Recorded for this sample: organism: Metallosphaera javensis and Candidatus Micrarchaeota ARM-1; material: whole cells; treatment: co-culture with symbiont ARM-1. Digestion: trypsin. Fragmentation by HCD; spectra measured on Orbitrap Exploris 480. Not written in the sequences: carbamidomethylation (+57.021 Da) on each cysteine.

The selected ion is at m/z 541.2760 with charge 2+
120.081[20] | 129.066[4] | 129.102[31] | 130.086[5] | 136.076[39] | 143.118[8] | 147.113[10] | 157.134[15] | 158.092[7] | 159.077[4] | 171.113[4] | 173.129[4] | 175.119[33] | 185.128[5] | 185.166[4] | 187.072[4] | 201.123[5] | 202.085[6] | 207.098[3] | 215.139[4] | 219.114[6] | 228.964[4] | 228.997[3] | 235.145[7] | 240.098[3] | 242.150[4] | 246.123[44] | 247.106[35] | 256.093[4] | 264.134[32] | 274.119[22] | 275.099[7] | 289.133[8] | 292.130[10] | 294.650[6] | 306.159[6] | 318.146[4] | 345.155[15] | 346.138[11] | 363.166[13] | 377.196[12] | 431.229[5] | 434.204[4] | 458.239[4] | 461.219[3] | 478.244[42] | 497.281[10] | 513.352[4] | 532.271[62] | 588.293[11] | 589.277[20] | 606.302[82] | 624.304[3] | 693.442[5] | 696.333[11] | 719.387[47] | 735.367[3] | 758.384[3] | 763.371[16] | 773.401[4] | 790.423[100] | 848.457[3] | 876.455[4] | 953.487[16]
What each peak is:
ion	m/z
Imm-Y	136.076
internal-AI-CO	157.134
y1-NH3	158.092
y1	175.119
internal-AI	185.128
internal-IQ	242.150
a2	264.134
b2-H2O	274.119
b2-NH3	275.099
y2-NH3	289.133
b2	292.130
y5-H2O²⁺	294.650
y2	306.159
b3-H2O	345.155
b3-NH3	346.138
b3	363.166
y3	377.196
b4-H2O	458.239
y4-NH3	461.219
y4	478.244
parent-H2O²⁺	532.271
y5-H2O	588.293
y5-NH3	589.277
y5	606.302
y6	719.387
b7-H2O	758.384
y7-NH3	773.401
y7	790.423
y8	953.487
Top hit: QYAIQTAMR (0.99)
PTMs: none; Elemental formula: C46H76N14O14S; Monoisotopic mass: 1080.5386 Da; Mass error: -1.1 ppm; Matched intensity: 69%; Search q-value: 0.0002; Neutral mass: 1080.537 Da